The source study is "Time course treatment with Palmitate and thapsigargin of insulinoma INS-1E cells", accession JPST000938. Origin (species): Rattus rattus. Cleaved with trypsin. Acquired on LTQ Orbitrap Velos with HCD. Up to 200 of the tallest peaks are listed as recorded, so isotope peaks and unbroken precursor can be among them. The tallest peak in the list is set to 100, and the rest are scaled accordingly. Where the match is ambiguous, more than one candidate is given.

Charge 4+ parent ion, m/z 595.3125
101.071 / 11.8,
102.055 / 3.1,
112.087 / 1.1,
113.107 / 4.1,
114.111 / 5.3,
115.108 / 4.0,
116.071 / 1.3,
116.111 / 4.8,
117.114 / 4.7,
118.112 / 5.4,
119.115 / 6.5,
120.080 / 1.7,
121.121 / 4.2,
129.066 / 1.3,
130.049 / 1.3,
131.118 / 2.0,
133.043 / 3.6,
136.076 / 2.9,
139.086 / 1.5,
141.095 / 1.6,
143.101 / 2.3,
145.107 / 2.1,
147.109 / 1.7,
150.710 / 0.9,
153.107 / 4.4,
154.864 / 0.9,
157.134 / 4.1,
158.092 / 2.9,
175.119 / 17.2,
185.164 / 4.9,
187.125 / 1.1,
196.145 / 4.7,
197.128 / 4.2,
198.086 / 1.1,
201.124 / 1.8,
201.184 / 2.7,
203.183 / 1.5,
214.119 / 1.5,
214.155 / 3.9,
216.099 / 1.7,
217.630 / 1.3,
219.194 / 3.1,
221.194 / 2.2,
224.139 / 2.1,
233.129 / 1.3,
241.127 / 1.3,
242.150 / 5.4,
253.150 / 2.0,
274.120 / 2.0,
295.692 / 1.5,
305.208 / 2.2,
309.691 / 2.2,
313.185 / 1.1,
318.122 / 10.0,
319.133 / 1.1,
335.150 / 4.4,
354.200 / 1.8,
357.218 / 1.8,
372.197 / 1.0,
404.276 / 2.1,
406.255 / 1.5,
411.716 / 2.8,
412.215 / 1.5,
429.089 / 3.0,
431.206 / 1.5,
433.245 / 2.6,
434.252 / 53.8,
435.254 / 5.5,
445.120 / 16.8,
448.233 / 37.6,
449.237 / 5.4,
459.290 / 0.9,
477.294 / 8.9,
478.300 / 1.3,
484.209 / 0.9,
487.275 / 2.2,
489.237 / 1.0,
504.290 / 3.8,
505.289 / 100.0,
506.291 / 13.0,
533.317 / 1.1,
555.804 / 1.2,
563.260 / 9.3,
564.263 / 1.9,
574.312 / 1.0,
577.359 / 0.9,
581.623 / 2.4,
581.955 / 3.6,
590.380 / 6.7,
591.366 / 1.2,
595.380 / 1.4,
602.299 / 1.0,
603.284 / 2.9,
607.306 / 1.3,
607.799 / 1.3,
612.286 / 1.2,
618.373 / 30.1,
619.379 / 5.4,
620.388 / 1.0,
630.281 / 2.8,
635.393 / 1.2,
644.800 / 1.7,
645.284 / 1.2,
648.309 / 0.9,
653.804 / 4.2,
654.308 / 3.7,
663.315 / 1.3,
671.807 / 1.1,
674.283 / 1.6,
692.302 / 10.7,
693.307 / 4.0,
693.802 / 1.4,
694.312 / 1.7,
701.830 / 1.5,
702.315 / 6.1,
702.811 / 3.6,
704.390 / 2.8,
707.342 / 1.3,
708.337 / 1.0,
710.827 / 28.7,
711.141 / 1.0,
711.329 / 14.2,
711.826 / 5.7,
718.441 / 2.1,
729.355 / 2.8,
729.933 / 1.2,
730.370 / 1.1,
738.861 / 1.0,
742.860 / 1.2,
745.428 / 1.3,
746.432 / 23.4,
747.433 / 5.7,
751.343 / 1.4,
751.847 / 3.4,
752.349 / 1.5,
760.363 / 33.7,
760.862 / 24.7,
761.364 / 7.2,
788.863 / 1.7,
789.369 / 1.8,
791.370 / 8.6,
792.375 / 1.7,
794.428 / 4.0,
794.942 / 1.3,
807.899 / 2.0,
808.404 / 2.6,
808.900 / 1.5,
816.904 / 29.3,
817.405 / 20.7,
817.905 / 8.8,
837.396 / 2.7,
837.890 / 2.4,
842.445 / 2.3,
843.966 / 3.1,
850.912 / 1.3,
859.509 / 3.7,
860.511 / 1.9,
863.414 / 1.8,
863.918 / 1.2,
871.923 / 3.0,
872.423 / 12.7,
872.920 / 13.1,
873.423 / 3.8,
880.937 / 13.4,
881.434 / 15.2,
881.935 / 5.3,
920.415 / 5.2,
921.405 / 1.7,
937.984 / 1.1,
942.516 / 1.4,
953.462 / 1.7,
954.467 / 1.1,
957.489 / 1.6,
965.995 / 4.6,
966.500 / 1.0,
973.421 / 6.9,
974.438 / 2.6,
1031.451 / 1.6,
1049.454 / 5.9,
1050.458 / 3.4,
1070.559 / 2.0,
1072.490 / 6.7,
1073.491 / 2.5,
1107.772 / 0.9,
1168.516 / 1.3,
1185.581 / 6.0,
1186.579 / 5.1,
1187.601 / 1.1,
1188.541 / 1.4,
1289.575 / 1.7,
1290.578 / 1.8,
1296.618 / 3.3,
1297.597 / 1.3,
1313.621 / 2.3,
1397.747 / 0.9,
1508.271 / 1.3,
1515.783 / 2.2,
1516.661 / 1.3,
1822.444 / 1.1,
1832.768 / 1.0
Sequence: [iTRAQ8plex]-EAIQLVNTREEVEDLC[Carbamidomethyl]R
Posterior probability: 99%
Molecular formula: C92[13C]7H168N29[15N]O35S
Calculated monoisotopic mass: 2377.2214 Da
Error: -0.2 ppm
Intensity explained: 78%
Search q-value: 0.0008
Protein match: Delta-1-pyrroline-5-carboxylate synthase (Aldh18a1, A0A8I6AAN3)
Position in protein: 531-547
Precursor neutral mass: 2377.221 Da
Annotation: 101.071 = Q immonium; 102.055 = E immonium; 112.087 = R-NH3 immonium; 113.107 = reporter; 114.111 = reporter; 115.108 = reporter; 116.111 = reporter; 117.114 = reporter; 118.112 = reporter; 119.115 = reporter; 121.121 = reporter; 133.043 = C(cam) immonium; 158.092 = y1-NH3; 175.119 = y1; 198.086 = internal NT-H2O; 214.119 = internal VN; 214.155 = internal IQ-CO; 216.099 = internal NT; 242.150 = internal IQ; 274.120 = internal LC[Carbamidomethyl]; 305.208 = intact tag; 313.185 = internal AIQ; 318.122 = y2-NH3; 335.150 = y2; 372.197 = internal NTR; 406.255 = a1; 431.206 = y3-NH3; 434.252 = b1; 435.254 = b1 iso1; 448.233 = y3; 449.237 = y3 iso1; 477.294 = a2; 478.300 = a2 iso1; 487.275 = b2-H2O; 505.289 = b2; 506.291 = b2 iso1; 563.260 = y4; 564.263 = y4 iso1; 590.380 = a3; 603.284 = y9^2+; 618.373 = b3; 619.379 = b3 iso1; 620.388 = b3 iso2; 644.800 = y10-H2O^2+; 645.284 = y10-NH3^2+; 653.804 = y10^2+; 654.308 = y10^2+ iso1; 674.283 = y5-H2O; 692.302 = y5; 693.307 = y5 iso1; 694.312 = y5 iso2; 701.830 = y11-H2O^2+; 702.315 = y11-NH3^2+; 702.811 = y11-NH3^2+ iso1; 710.827 = y11^2+; 711.329 = y11^2+ iso1; 711.826 = y11^2+ iso2; 718.441 = a4; 746.432 = b4; 747.433 = b4 iso1; 751.343 = y12-H2O^2+; 751.847 = y12-NH3^2+; 752.349 = y12-NH3^2+ iso1; 760.363 = y12^2+; 760.862 = y12^2+ iso1; 761.364 = y12^2+ iso2; 791.370 = y6; 792.375 = y6 iso1; 794.428 = b11^2+; 794.942 = b11^2+ iso1; 807.899 = y13-H2O^2+; 808.404 = y13-NH3^2+; 808.900 = y13-NH3^2+ iso1; 816.904 = y13^2+; 817.405 = y13^2+ iso1; 817.905 = y13^2+ iso2; 843.966 = b12^2+; 859.509 = b5; 860.511 = b5 iso1; 871.923 = y14-H2O^2+; 872.423 = y14-NH3^2+; 872.920 = y14-NH3^2+ iso1; 873.423 = y14-NH3^2+ iso2; 880.937 = y14^2+; 881.434 = y14^2+ iso1; 881.935 = y14^2+ iso2; 920.415 = y7; 921.405 = y7 iso1; 957.489 = b14-NH3^2+; 965.995 = b14^2+; 966.500 = b14^2+ iso1; 1031.451 = y8-H2O; 1049.454 = y8; 1050.458 = y8 iso1; 1188.541 = y9-NH3; 1289.575 = y10-NH3; 1290.578 = y10-NH3 iso1